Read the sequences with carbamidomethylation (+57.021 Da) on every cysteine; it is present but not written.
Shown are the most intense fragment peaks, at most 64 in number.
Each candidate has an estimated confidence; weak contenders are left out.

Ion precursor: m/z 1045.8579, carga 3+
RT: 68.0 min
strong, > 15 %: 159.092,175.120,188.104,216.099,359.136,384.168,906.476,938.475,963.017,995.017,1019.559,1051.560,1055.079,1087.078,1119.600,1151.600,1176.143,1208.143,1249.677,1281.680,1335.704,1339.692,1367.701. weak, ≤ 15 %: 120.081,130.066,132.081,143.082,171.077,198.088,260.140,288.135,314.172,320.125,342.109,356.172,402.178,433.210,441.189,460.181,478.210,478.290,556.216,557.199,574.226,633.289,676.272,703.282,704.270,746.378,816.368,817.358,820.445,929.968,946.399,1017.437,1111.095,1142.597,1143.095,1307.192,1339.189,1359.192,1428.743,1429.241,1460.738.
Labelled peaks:
mz,ion
159.09,imm. W
1151.60,y20 2+
1087.08,y19 2+
1119.60,y20-CH4SO 2+
938.48,y16 2+
1055.08,y19-CH4SO 2+
216.10,b2
906.48,y16-CH4SO 2+
995.02,y17 2+
1335.70,y24-CH4SO 2+
1208.14,y21 2+
1051.56,y18 2+
1367.70,y24 2+
1176.14,y21-CH4SO 2+
188.10,a2
963.02,y17-CH4SO 2+
359.14,internal WGD
1019.56,y18-CH4SO 2+
1249.68,y22-CH4SO 2+
1281.68,y22 2+
175.12,y1
384.17,b3-H2O
1339.69,y23 2+ isotope
402.18,b3
1429.24,y25-CH4SO 2+ isotope
478.29,y3
198.09,b2-H2O
120.08,imm. F
1143.10,y20-NH3 2+
703.28,b6-H2O
1307.19,y23-CH4SO 2+
817.36,b7-NH3
704.27,b6-NH3
143.08,internal AA
556.22,b5-H2O
574.23,b5
557.20,b5-NH3
320.13,internal GDF
1339.19,y23 2+
314.17,internal LEA
1460.74,y25 2+
1428.74,y25-CH4SO 2+
1142.60,y20-H2O 2+
441.19,b4-H2O
288.14,internal TW
260.14,internal TW-CO
460.18,internal TWGD
1359.19,y24-NH3 2+
820.45,y6
946.40,b8-NH3
1017.44,b9-NH3
816.37,b7-H2O
929.97,y16-NH3 2+
433.21,internal GDFL
Leading candidate: NTWGDFLEAILPLAVQAAM(ox)EENVEFRR
Assignment confidence: 99%
Molecular formula: C140H215N37O43S; Calculated monoisotopic mass: 3134.5495 Da; Precursor error: +0.7 ppm; Share of listed intensity explained: 94%; Backbone bonds with an ion: 13 of 26; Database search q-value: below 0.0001; Order not fixed by the main ion series: N1-T2, P12-E21, N22-E24, F25-R26

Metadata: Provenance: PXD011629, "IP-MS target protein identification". Experimental condition: material: SDS-PAGE gel band of immunoprecipitate; treatment: immunoprecipitation with monoclonal antibody; extract: antibody pull-down, in-gel digest. The proteins were cleaved with trypsin. Fragmentation technique: HCD.